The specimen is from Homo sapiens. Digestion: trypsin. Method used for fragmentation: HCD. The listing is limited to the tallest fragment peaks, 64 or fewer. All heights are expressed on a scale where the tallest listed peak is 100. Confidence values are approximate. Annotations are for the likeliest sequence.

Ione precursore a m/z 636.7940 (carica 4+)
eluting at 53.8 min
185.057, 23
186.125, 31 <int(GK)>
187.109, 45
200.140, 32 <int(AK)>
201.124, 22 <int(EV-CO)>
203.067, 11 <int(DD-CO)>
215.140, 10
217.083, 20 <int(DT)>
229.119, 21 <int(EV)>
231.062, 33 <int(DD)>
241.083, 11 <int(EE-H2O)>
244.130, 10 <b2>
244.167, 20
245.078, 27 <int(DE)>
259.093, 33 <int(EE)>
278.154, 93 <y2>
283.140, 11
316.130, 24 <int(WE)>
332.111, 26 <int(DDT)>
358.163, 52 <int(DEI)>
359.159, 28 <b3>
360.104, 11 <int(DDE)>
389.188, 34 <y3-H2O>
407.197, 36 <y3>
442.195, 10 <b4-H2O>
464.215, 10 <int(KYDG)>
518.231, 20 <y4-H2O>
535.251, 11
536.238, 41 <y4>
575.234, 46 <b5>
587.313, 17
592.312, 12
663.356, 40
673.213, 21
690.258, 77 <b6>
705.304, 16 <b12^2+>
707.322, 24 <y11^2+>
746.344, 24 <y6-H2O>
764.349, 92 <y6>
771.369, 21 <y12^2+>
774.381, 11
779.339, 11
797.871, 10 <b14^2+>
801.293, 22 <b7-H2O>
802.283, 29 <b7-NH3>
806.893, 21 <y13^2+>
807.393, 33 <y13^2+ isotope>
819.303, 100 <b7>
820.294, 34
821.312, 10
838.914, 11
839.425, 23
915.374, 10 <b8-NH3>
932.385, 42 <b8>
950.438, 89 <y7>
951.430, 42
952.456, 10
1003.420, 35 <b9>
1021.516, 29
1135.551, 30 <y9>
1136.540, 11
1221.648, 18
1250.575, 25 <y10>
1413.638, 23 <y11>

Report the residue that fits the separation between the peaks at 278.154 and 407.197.
The gap is 129.043, which matches glutamate (E), residue mass 129.043.

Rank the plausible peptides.
* KDDTDDEIAKYDGKWEVEEMK - 99%

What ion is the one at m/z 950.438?
At m/z 950.438: y7, corresponding to the last 7 residues (WEVEEMK), charge 1+.

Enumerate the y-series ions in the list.
y2, y3, y4, y6, y7, y9, y10, y11, y12 and y13.

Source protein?
Calnexin (CANX, P27824), residues 90 to 110.